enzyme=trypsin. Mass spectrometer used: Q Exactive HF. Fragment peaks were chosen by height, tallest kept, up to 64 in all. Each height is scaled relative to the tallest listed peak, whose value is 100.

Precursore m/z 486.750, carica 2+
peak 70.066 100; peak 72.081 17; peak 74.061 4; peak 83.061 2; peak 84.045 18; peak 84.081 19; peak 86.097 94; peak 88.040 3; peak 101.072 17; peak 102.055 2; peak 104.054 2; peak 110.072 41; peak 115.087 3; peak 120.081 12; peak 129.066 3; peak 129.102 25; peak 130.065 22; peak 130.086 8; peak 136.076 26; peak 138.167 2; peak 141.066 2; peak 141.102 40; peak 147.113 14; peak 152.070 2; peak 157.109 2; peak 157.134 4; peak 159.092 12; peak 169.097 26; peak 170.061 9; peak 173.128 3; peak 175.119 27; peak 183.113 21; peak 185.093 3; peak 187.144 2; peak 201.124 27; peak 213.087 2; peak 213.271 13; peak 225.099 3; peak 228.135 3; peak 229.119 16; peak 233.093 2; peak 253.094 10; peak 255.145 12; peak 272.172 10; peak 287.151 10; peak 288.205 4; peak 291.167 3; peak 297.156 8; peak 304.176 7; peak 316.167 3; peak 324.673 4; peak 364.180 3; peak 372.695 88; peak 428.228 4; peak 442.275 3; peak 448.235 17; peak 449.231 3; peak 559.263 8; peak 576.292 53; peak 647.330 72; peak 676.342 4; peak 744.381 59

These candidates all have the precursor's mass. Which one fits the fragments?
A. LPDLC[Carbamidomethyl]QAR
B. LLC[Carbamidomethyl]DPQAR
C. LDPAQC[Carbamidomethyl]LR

LDPAQC[Carbamidomethyl]LR, candidate C.

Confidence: 99%
Annotation: 70.066 [immonium P], 84.045 [immonium Q-NH3], 86.097 [immonium L/I], 88.040 [immonium D], 101.072 [immonium Q], 141.102 [internal-PA-CO], 157.109 [y1-H2O+], 169.097 [internal-PA], 175.119 [y1+], 185.093 [internal-DP-CO], 201.124 [a2+], 213.087 [internal-DP], 229.119 [b2+], 288.205 [y2+], 297.156 [internal-PAQ], 364.180 [y6-NH3++], 372.695 [y6++], 448.235 [y3+], 559.263 [y4-NH3+], 576.292 [y4+], 647.330 [y5+], 744.381 [y6+]